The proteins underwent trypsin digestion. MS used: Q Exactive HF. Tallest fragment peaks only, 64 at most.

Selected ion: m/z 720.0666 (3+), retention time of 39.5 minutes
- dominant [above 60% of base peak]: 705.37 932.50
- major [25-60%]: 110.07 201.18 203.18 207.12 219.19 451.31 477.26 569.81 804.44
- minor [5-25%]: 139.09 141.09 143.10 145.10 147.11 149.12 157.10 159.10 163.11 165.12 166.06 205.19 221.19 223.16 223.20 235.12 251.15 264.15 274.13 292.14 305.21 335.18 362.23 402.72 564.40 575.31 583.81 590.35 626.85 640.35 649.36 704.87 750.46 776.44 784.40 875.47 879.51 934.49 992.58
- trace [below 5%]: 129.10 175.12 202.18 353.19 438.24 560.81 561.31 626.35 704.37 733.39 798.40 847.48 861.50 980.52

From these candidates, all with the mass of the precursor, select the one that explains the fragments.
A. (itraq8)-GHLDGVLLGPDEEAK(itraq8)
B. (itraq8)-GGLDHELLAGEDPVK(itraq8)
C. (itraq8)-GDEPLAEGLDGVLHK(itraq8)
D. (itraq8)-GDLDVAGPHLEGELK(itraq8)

Answer: D

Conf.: almost certain, 99%
What each peak is: 451.31 [y1]; 564.40 [y2]; 750.46 [y4]; 879.51 [y5]; 992.58 [y6]; 362.23 [b1]; 477.26 [b2]; 590.35 [b3]; 705.37 [b4]; 804.44 [b5]; 875.47 [b6]; 932.50 [b7]; 583.81 [b9^2+]; 640.35 [b10^2+]; 704.87 [b11^2+]; 733.39 [b12^2+]; 861.50 [y5-H2O]; 776.44 [a5]; 847.48 [a6]; 207.12 [PH-CO internal]; 235.12 [PH internal]; 251.15 [HL internal]; 292.14 [GPH internal]; 110.07 [imm H]; 305.21 [cleaved tag]